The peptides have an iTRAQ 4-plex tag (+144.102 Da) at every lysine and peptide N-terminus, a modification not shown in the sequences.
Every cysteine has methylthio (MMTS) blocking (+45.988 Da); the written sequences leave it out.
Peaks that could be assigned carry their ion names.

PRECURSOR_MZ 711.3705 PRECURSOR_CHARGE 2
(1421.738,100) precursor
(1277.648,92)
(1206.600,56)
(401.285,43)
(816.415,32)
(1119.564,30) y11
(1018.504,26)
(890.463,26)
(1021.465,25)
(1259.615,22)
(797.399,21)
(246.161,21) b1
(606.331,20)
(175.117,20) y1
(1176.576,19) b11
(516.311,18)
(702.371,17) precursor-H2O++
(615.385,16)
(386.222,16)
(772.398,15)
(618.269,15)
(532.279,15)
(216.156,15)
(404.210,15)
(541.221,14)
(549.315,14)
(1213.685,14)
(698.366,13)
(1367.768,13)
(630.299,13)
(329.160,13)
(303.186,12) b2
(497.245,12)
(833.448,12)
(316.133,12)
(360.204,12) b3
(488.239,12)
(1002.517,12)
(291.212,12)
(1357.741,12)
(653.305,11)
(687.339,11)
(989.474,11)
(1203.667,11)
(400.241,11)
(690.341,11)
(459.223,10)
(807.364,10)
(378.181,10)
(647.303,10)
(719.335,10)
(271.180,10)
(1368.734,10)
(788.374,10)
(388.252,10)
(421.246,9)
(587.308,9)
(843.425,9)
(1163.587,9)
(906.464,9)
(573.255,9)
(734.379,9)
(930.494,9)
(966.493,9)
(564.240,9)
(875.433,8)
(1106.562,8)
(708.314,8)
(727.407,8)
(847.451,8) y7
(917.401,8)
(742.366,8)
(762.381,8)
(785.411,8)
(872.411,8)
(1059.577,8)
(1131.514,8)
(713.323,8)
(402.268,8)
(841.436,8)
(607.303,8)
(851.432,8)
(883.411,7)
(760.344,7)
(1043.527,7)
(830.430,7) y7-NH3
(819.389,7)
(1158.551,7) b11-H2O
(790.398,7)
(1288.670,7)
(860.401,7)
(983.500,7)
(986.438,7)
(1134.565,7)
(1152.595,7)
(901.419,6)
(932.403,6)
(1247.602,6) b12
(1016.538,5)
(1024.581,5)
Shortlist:
1. TGGGSANPYLNAR: 0.90
Mods: only the fixed ones
Taxon: Acidithiobacillus ferrooxidans
Neutral mass: 1420.726 Da

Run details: This one is from Acidithiobacillus ferrooxidans ATCC 53993. Sample conditions: strain: ATCC 53993; material: cells; itraq mix: control (114), adapted to 100 mM CdSO4 (115), 60 min shock in 75 mM CdSO4 (116). The proteins underwent trypsin digestion. The instrument used was TripleTOF 5600.